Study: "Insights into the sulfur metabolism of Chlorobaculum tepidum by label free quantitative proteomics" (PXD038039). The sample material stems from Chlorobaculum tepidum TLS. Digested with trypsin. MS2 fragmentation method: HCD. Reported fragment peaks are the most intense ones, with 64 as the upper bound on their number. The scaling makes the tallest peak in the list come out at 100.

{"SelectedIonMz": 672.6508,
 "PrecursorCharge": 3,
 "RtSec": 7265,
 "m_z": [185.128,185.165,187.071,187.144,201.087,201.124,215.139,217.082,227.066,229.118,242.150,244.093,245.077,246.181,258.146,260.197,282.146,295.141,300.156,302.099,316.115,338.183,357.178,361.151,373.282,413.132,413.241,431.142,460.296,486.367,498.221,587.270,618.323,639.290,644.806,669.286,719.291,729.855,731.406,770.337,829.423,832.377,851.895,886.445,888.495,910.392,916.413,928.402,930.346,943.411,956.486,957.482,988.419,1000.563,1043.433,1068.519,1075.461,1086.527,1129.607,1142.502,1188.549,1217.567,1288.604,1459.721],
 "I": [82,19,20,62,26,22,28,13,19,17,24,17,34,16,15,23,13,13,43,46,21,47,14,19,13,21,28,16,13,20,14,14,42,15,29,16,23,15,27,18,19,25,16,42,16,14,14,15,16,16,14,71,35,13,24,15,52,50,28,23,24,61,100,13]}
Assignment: IAEDEGIAMEAGHW[Dioxidation]DLVK
ID confidence: fairly confident, 85%
Next best: none close
Modified residues: dioxidation on W14 | Formula: C87H134N22O31S | Mass error: -0.0 ppm | Intensity explained: 41% | Protein's organism: Chlorobaculum tepidum
Peak assignments:
m/z 185.128: b2+
m/z 242.150: internal GIA
m/z 246.181: y2+
m/z 282.146: internal EGI-H2O
m/z 300.156: internal EGI
m/z 302.099: internal DEG
m/z 316.115: internal AED
m/z 431.142: internal EDEG
m/z 644.806: y11++
m/z 729.855: y13++
m/z 829.423: y6+
m/z 851.895: y15++
m/z 886.445: y7+
m/z 916.413: y16++
m/z 957.482: y8+
m/z 1068.519: y9-H2O+
m/z 1086.527: y9+
m/z 1217.567: y10+
m/z 1288.604: y11+